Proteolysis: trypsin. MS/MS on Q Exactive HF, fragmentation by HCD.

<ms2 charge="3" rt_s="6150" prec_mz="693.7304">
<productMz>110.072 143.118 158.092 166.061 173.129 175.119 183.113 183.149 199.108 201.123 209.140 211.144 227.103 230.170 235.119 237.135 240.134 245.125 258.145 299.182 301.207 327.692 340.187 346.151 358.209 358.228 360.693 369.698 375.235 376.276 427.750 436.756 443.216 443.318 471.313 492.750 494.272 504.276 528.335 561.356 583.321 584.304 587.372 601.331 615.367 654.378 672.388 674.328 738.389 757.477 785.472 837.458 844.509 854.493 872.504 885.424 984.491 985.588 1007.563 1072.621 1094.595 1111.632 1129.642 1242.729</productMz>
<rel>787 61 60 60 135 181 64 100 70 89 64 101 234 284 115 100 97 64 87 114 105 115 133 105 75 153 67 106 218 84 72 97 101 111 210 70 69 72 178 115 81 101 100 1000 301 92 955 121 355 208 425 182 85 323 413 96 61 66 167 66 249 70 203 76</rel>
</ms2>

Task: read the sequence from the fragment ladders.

Converting the precursor at m/z 693.7304 (3+) to neutral mass gives 2078.169 Da.

y ions: C-terminus first, starting mass water plus a proton (19.018):
y1 175.119: +156.101 = R
y3 375.235: +200.116 = a gap consistent with L/I + S, or T + V
y4 504.276: +129.041 = E
y5 601.331: +97.055 = P
y6 738.389: +137.058 = H
y7 837.458: +99.069 = V
y9 1007.563: +170.105 = a gap consistent with A + V, or G + L/I
y10 1094.595: +87.032 = S
From the end of the y ladder to the whole peptide (MH+): 984.58 = residues not identified by this step

b ladder as read from the N-terminus, with a proton (1.007) as the base:
b1 301.207: +300.200 = A with the terminal +229.16
b2 358.228: +57.021 = G
b3 471.313: +113.085 = L/I
b4 528.335: +57.022 = G
b5 615.367: +87.032 = S
b6 672.388: +57.021 = G
b7 785.472: +113.084 = L/I
b8 872.504: +87.032 = S
b9 985.588: +113.084 = L/I
b10 1072.621: +87.033 = S
b11 1129.642: +57.021 = G
b12 1242.729: +113.087 = L/I

Combined: (+229.16)-AGLGSGLSLSGLVHPE[200.116 Da]R. These steps give only the mass of each gap. Any L could be I.

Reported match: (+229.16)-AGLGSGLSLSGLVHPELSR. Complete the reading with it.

200.116 Da is LS, whose residues add up to 200.116.
Its calculated mass is 2078.169 Da, and the precursor gives 2078.169.

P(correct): 0.99
Peak annotations: immonium H 110.072; y(1)-17 158.092; int. LS-28 173.129; y(1) 175.119; int. LS-18 183.113; int. PE-28 199.108; int. LS 201.123; int. VH-28 209.140; int. PE 227.103; intact tag 230.170; int. HP 235.119; int. VH 237.135; int. LGS-18 240.134; y(2)-17 245.125; int. LGS 258.145; b(1) 301.207; int. PEL 340.187; y(3)-17 358.209; b(2) 358.228; y(6)-18(2+) 360.693; y(6)(2+) 369.698; y(3) 375.235; a(3) 443.318; b(3) 471.313; y(4) 504.276; b(4) 528.335; y(5)-18 583.321; y(5)-17 584.304; a(5) 587.372; y(5) 601.331; b(5) 615.367; b(6)-18 654.378; b(6) 672.388; y(6) 738.389; a(7) 757.477; b(7) 785.472; y(7) 837.458; a(8) 844.509; b(8)-18 854.493; b(8) 872.504; b(9) 985.588; y(9) 1007.563; b(10) 1072.621; y(10) 1094.595; b(11)-18 1111.632; b(11) 1129.642; b(12) 1242.729